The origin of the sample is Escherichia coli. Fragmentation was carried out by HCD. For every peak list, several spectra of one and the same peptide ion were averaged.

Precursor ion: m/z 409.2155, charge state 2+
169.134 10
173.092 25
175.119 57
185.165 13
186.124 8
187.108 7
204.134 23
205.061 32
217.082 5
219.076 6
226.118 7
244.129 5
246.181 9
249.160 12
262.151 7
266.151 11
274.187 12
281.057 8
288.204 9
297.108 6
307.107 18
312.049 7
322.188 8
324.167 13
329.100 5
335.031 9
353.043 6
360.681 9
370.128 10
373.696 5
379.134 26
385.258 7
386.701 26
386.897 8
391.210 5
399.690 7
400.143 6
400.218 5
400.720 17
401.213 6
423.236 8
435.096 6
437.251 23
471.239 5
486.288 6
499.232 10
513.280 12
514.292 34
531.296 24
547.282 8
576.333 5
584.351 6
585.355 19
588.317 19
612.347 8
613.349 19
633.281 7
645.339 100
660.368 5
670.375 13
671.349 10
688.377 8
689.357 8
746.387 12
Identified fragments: y7+ at 645.339, b2+ at 173.092, y5+ at 531.296, y6+ at 588.317, y8+ at 746.387, y5++ at 266.151, y2+ at 246.181, y8++ at 373.696
Possible identities:
  ATGGPGMVK (near certain)
PTMs: none | Bond coverage: 5 of 8 | From protein: Bifunctional aldehyde-alcohol dehydrogenase AdhE (adhE, P0A9Q7) | Protein positions: 192-200 | Taxon: Escherichia coli